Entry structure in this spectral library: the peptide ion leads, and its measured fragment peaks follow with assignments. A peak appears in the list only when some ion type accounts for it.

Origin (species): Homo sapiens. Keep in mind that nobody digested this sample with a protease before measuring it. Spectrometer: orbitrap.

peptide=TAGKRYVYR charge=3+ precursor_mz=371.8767
136.076 190 imm Y
145.098 229 a(2)
158.093 54 y(1)-NH3
173.092 37 b(2)
175.119 296 y(1)
434.248 41 y(6)-NH3 2+
600.314 142 y(4)
739.393 92 y(5)-NH3
756.416 43 y(5)
884.514 77 y(6)
924.506 161 y(7)-NH3
941.533 999 y(7)
995.550 114 y(8)-NH3
1012.571 706 y(8)
Estimated confidence: 0.99